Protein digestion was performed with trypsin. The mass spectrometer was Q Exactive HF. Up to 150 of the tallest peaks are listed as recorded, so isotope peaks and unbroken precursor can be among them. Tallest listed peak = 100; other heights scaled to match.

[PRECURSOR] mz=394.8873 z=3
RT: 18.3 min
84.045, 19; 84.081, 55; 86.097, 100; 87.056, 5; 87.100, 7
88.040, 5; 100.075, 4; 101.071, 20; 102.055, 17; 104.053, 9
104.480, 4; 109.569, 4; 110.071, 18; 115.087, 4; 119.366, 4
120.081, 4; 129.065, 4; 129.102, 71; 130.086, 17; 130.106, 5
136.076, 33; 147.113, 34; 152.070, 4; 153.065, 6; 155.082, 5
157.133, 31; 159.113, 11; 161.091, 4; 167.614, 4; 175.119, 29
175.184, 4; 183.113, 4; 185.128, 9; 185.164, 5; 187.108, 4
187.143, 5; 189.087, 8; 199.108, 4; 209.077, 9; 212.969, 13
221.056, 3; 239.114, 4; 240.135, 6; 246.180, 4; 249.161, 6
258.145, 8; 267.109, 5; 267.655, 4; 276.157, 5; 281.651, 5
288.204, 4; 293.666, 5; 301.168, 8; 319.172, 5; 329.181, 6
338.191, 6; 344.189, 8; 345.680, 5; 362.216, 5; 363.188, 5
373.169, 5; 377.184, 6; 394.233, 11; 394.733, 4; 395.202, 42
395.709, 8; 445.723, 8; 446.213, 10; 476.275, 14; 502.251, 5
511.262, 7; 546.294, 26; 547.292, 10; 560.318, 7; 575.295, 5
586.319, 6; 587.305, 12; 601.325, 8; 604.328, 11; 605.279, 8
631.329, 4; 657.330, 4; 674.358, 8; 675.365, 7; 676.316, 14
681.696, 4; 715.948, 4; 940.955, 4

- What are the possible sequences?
  KLHEAQLSEK
Reliability: confident

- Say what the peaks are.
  {"86.097": "imm. L/I", "129.102": "y1-H2O", "84.081": "imm. K-NH3", "147.113": "y1", "101.071": "imm. Q", "84.045": "imm. E-H2O", "110.071": "imm. H", "130.086": "y1-NH3", "102.055": "imm. E", "476.275": "y4", "587.305": "y5-NH3", "604.328": "y5", "258.145": "y2-H2O", "87.100": "imm. L/I isotope", "338.191": "y6^2+", "586.319": "y5-H2O", "329.181": "y6-H2O^2+", "276.157": "y2", "281.651": "b5-NH3^2+", "293.666": "y5-H2O^2+", "363.188": "y3", "130.106": "y1-H2O isotope", "345.680": "b6-NH3^2+", "362.216": "b3-NH3"}

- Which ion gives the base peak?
  The ion imm. L/I accounts for m/z 86.097: the immonium ion of leucine or isoleucine.

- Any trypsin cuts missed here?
  1 left uncut: after K1.

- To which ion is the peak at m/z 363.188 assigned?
  m/z 363.188, ion y3, the last 3 residues (SEK), charge 1+.

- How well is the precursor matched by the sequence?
  Referenced to the computed m/z of 394.8874, the error is -0.3 ppm.